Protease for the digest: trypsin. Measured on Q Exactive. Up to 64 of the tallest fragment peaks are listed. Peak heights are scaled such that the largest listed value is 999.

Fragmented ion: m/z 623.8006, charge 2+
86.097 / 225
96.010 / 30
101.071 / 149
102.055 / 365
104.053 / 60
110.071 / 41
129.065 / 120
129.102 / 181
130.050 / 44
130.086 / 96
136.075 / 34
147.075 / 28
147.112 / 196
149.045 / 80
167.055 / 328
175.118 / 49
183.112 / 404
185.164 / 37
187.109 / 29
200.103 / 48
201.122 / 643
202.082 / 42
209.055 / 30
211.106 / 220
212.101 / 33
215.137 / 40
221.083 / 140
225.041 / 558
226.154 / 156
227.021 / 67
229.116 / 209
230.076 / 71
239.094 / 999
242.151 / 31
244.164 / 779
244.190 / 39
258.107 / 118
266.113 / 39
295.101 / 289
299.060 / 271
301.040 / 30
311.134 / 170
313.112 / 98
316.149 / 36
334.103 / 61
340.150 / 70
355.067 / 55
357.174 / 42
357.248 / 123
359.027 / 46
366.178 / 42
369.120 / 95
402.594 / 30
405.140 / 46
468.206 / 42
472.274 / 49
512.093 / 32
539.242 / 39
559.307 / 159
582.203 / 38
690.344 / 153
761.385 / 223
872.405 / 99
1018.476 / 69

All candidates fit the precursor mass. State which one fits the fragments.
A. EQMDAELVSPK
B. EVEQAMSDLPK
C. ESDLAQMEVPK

EVEQAMSDLPK, choice B. The number of matched b and y ions is 3 for A, 9 for B and 3 for C.

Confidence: high, 99%
Fragment assignments: 147.112 y1 | 244.164 y2 | 357.248 y3 | 472.274 y4 | 559.307 y5 | 690.344 y6 | 761.385 y7 | 1018.476 y9 | 229.116 b2 | 129.102 y1-H2O | 130.086 y1-NH3 | 226.154 y2-H2O | 872.405 y8-NH3 | 211.106 b2-H2O | 340.150 b3-H2O | 468.206 b4-H2O | 539.242 b5-H2O | 102.055 a1 | 201.122 a2 | 200.103 int(QA) | 258.107 int(EQ) | 316.149 int(SDL) | 334.103 int(MSD) | 357.174 int(VEQ) | 405.140 int(AMSD) | 86.097 imm. L/I | 101.071 imm. Q | 104.053 imm. M